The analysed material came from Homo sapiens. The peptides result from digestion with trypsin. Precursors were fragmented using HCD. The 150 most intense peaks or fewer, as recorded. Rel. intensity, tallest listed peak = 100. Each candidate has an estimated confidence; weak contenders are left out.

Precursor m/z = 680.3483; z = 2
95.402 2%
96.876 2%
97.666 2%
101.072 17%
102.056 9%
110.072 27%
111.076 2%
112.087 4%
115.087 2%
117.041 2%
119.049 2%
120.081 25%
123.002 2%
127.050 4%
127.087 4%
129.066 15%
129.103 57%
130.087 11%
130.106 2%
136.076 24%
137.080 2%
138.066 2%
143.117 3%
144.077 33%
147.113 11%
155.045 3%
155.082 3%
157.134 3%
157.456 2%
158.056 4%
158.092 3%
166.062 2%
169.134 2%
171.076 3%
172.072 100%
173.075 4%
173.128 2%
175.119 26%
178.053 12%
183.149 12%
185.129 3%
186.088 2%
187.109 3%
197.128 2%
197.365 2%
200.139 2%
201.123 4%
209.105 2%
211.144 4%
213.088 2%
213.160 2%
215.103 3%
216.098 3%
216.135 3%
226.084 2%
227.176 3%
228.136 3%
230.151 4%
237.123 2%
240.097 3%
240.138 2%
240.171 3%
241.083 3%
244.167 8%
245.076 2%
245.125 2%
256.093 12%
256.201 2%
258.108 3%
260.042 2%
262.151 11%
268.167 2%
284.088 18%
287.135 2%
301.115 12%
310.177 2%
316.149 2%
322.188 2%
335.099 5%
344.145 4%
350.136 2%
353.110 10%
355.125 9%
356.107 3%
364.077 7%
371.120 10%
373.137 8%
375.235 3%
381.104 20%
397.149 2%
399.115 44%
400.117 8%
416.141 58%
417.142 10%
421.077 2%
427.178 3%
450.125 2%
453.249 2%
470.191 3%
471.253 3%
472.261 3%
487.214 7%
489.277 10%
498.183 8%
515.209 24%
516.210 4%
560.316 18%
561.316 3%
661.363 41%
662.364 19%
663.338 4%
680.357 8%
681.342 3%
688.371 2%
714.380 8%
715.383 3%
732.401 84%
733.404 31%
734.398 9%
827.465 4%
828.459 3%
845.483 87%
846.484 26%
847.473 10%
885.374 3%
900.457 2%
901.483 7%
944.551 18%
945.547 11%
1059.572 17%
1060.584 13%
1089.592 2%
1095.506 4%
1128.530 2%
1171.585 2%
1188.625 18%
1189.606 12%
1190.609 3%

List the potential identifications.
[+43.0058]-QEDVIATANLSR - 0.99

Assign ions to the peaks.
| m/z | ion |
|---|---|
| 175.12 | y1 |
| 262.15 | y2 |
| 375.24 | y3 |
| 489.28 | y4 |
| 560.32 | y5 |
| 661.36 | y6 |
| 732.40 | y7 |
| 845.48 | y8 |
| 944.55 | y9 |
| 1059.57 | y10 |
| 1188.63 | y11 |
| 172.07 | b1 |
| 301.12 | b2 |
| 416.14 | b3 |
| 515.21 | b4 |
| 158.09 | y1-NH3 |
| 245.13 | y2-NH3 |
| 1171.59 | y11-NH3 |
| 284.09 | b2-NH3 |
| 399.12 | b3-NH3 |
| 498.18 | b4-NH3 |
| 144.08 | a1 |
| 487.21 | a4 |
| 157.13 | internal IA-CO |
| 173.13 | internal LS-CO |
| 185.13 | internal IA |
| 186.09 | internal AN |
| 187.11 | internal DV-CO |
| 200.14 | internal NL-CO |
| 201.12 | internal LS |
| 213.16 | internal VI |
| 215.10 | internal DV |
| 228.14 | internal NL |
| 245.08 | internal ED |
| 287.14 | internal TAN |
| 344.15 | internal EDV |
| 101.07 | imm. Q |
| 102.06 | imm. E |
| 112.09 | imm. R-NH3 |
| 173.08 | b1 iso1 |
| 400.12 | b3-NH3 iso1 |
| 417.14 | b3 iso1 |
| 516.21 | b4 iso1 |
| 561.32 | y5 iso1 |
| 662.36 | y6 iso1 |
| 733.40 | y7 iso1 |
| 846.48 | y8 iso1 |
| 945.55 | y9 iso1 |
| 1060.58 | y10 iso1 |

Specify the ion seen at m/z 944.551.
Assignment for m/z 944.551: y9, i.e. the last 9 residues (VIATANLSR), charge 1+.

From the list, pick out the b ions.
b1, b2, b3 and b4.

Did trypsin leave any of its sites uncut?
The peptide contains none.

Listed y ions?
y1, y2, y3, y4, y5, y6, y7, y8, y9, y10 and y11.